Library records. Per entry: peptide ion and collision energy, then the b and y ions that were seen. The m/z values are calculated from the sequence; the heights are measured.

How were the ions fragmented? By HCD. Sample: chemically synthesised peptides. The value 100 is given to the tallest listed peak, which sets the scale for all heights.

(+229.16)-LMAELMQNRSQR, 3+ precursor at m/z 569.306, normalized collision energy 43
moz = 175.119, i = 65, ann = y1+
moz = 303.178, i = 7, ann = y2+
moz = 330.680, i = 5, ann = y5++
moz = 343.254, i = 47, ann = b1+
moz = 390.210, i = 23, ann = y3+
moz = 460.230, i = 2, ann = y7++
moz = 474.295, i = 42, ann = b2+
moz = 516.772, i = 19, ann = y8++
moz = 545.332, i = 56, ann = b3+
moz = 616.812, i = 5, ann = y10++
moz = 658.854, i = 4, ann = b9++
moz = 674.374, i = 100, ann = b4+
moz = 682.332, i = 14, ann = y11++
moz = 702.370, i = 3, ann = b10++
moz = 766.400, i = 7, ann = b11++
moz = 787.459, i = 24, ann = b5+
moz = 918.499, i = 3, ann = b6+
moz = 919.453, i = 4, ann = y7+

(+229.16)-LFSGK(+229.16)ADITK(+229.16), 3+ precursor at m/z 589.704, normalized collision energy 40
moz = 343.254, i = 50, ann = b1+
moz = 376.276, i = 35, ann = y1+
moz = 477.323, i = 30, ann = y2+
moz = 490.323, i = 22, ann = b2+
moz = 496.321, i = 8, ann = b5++
moz = 531.839, i = 4, ann = b6++
moz = 567.368, i = 2, ann = y6++
moz = 577.355, i = 11, ann = b3+
moz = 589.353, i = 100, ann = b7++
moz = 590.407, i = 57, ann = y3+
moz = 595.879, i = 8, ann = y7++
moz = 634.376, i = 8, ann = b4+
moz = 639.395, i = 16, ann = y8++
moz = 645.895, i = 7, ann = b8++
moz = 696.419, i = 7, ann = b9++
moz = 705.434, i = 27, ann = y4+
moz = 712.929, i = 39, ann = y9++
moz = 776.472, i = 20, ann = y5+
moz = 1062.671, i = 2, ann = b6+
moz = 1177.698, i = 7, ann = b7+

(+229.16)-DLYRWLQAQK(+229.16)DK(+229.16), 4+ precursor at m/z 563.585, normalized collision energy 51
moz = 345.197, i = 100, ann = b1+
moz = 376.276, i = 70, ann = y1+
moz = 389.226, i = 18, ann = b4++
moz = 424.784, i = 3, ann = y3++
moz = 458.281, i = 63, ann = b2+
moz = 482.266, i = 2, ann = b5++
moz = 488.813, i = 5, ann = y4++
moz = 491.303, i = 22, ann = y2+
moz = 492.298, i = 4, ann = y8+++
moz = 524.332, i = 8, ann = y5++
moz = 538.808, i = 2, ann = b6++
moz = 588.361, i = 4, ann = y6++
moz = 602.837, i = 7, ann = b7++
moz = 621.345, i = 26, ann = b3+
moz = 626.021, i = 1, ann = b11+++
moz = 636.380, i = 1, ann = y11+++
moz = 644.903, i = 4, ann = y7++
moz = 702.385, i = 3, ann = b9++
moz = 777.446, i = 3, ann = b4+
moz = 1076.609, i = 3, ann = b6+

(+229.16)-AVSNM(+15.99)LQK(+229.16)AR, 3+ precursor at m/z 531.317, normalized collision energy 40
moz = 175.119, i = 83, ann = y1+
moz = 246.156, i = 15, ann = y2+
moz = 301.207, i = 60, ann = b1+
moz = 302.211, i = 11, ann = y3++
moz = 366.240, i = 11, ann = y4++
moz = 400.276, i = 51, ann = b2+
moz = 422.782, i = 23, ann = y5++
moz = 487.308, i = 62, ann = b3+
moz = 496.300, i = 15, ann = y6++
moz = 596.837, i = 4, ann = y8++
moz = 601.351, i = 100, ann = b4+
moz = 603.414, i = 8, ann = y3+
moz = 646.371, i = 4, ann = y9++
moz = 673.897, i = 4, ann = b8++
moz = 709.416, i = 4, ann = b9++
moz = 731.473, i = 17, ann = y4+
moz = 748.386, i = 8, ann = b5+
moz = 844.557, i = 8, ann = y5+
moz = 861.470, i = 2, ann = b6+

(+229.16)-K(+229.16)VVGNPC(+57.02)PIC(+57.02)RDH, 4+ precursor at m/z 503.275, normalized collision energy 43
moz = 156.077, i = 13, ann = y1+
moz = 271.104, i = 2, ann = y2+
moz = 294.218, i = 6, ann = b1++
moz = 343.752, i = 15, ann = b2++
moz = 393.286, i = 18, ann = b3++
moz = 399.190, i = 1, ann = y6++
moz = 421.797, i = 42, ann = b4++
moz = 427.205, i = 1, ann = y3+
moz = 478.818, i = 100, ann = b5++
moz = 587.235, i = 7, ann = y4+
moz = 587.428, i = 1, ann = b1+
moz = 700.320, i = 3, ann = y5+
moz = 797.372, i = 18, ann = y6+
moz = 842.586, i = 1, ann = b4+
moz = 956.629, i = 1, ann = b5+

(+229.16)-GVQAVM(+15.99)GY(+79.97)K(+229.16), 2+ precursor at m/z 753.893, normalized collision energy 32
moz = 287.192, i = 38, ann = b1+
moz = 376.276, i = 35, ann = y1+
moz = 386.260, i = 92, ann = b2+
moz = 412.185, i = 3, ann = y4++
moz = 514.319, i = 85, ann = b3+
moz = 585.356, i = 97, ann = b4+
moz = 619.305, i = 7, ann = y2+
moz = 676.327, i = 75, ann = y3+
moz = 684.424, i = 100, ann = b5+
moz = 823.362, i = 32, ann = y4+
moz = 831.460, i = 15, ann = b6+
moz = 888.481, i = 4, ann = b7+
moz = 922.431, i = 12, ann = y5+
moz = 993.468, i = 17, ann = y6+
moz = 1131.511, i = 6, ann = b8+

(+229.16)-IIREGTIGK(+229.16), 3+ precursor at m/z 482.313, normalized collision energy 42
moz = 306.723, i = 8, ann = b3++
moz = 343.254, i = 38, ann = b1+
moz = 371.245, i = 4, ann = b4++
moz = 376.276, i = 29, ann = y1+
moz = 433.297, i = 100, ann = y2+
moz = 450.279, i = 5, ann = b6++
moz = 456.338, i = 20, ann = b2+
moz = 535.332, i = 6, ann = b8++
moz = 546.381, i = 27, ann = y3+
moz = 551.843, i = 4, ann = y8++
moz = 647.429, i = 10, ann = y4+
moz = 704.450, i = 10, ann = y5+
moz = 833.493, i = 7, ann = y6+